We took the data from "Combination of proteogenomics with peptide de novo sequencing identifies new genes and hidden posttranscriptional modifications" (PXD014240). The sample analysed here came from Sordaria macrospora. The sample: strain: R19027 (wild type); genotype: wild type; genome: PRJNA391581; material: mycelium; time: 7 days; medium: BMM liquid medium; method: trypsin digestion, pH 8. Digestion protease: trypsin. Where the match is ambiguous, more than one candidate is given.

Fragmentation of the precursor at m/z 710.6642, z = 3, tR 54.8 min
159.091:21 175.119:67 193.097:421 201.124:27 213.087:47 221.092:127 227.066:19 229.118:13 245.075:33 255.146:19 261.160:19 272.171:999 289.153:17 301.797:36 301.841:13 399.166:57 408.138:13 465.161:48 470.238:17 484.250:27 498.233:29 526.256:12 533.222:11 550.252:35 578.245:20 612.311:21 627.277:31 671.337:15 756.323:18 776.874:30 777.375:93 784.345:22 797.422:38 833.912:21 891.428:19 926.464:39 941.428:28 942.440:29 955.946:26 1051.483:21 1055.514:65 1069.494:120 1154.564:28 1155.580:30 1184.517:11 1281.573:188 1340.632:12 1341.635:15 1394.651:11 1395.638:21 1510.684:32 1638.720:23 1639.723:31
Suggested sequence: GYEDLPDWVEEGKQPDPR
Reliability: 99%
Elemental formula: C94H136N24O33
Monoisotopic mass: 2128.9702 Da
Error: +0.3 ppm
Matched intensity: 72%
Protein match: Clathrin/coatomer adaptor adaptin-like N-terminal domain-containing protein (SMACR_04690, A0A8S8ZTF2)
Position in protein: 745-762
Taxon: Sordaria macrospora
Neutral mass: 2128.971 Da
Residues whose order the peaks leave open: G1-Y2, E3-D4, P6-W8, G12-K13, P15-D16
Peak annotations:
  159.091 imm. W
  175.119 y1
  193.097 a2
  201.124 internal-DL-28
  213.087 internal-PD
  221.092 b2
  227.066 internal-ED-18
  229.118 internal-DL
  245.075 internal-ED
  255.146 y2-17
  272.171 y2
  399.166 internal-PDW
  408.138 internal-YED
  465.161 b4
  484.250 y4
  498.233 internal-PDWV
  550.252 a5
  578.245 b5
  612.311 y5
  627.277 internal-PDWVE
  756.323 internal-PDWVEE
  776.874 y13^2+
  797.422 y7
  926.464 y8
  1055.514 y9
  1154.564 y10